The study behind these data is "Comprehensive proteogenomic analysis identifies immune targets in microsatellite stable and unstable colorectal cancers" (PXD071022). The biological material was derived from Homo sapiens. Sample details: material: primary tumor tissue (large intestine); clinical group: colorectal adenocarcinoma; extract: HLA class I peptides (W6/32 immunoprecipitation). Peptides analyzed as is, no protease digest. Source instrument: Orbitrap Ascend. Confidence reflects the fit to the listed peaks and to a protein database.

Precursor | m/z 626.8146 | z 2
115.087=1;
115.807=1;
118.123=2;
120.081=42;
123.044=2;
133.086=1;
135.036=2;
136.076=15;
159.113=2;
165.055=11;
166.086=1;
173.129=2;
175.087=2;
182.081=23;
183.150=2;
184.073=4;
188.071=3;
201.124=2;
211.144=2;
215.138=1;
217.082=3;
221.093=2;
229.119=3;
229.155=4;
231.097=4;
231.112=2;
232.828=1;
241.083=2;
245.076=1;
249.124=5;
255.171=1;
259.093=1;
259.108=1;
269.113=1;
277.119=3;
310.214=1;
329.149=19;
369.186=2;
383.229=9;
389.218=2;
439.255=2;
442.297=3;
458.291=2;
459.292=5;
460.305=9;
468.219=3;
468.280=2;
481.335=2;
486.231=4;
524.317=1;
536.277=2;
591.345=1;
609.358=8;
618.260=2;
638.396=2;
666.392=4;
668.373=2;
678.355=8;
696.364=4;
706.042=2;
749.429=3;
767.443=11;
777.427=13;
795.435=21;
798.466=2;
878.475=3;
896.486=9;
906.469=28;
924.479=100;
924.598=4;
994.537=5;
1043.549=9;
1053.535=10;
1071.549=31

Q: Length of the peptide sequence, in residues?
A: A total of 10 residues.

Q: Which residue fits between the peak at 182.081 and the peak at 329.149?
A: Here the gap is 147.068, a match for phenylalanine (F) with its residue mass of 147.068.

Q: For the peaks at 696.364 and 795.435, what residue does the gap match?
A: Taking the difference yields 99.071, in agreement with valine (V), residue mass 99.068.

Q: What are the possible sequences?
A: EEARPLVEFY, confident

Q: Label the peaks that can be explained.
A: b8 924.479 | immonium F 120.081 | b9 1071.549 | b8-H2O 906.469 | y1 182.081 | b7 795.435 | y2 329.149 | immonium Y 136.076 | b7-H2O 777.427 | a7 767.443 | b9-H2O 1053.535 | a9 1043.549 | a8 896.486 | b6-H2O 678.355 | EF-CO internal 249.124 | y8 994.537 | b6 696.364 | b4 486.231 | a2 231.097 | b4-H2O 468.219 | EF internal 277.119 | VE internal 229.119 | VE-CO internal 201.124 | b2-H2O 241.083 | PLVE internal 439.255 | b9++ 536.277 | PL-CO internal 183.150 | b7-H2O++ 389.218 | a6 668.373 | PL internal 211.144 | EF-H2O internal 259.108 | b2 259.093 | PLV internal 310.214

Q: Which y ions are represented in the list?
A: y1, y2 and y8.

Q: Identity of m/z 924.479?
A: m/z 924.479 is labelled b8, which refers to the first 8 residues (EEARPLVE), charge 1+.

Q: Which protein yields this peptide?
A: Beta-adrenergic receptor kinase 1 (GRK2, P25098), residues 77 to 86.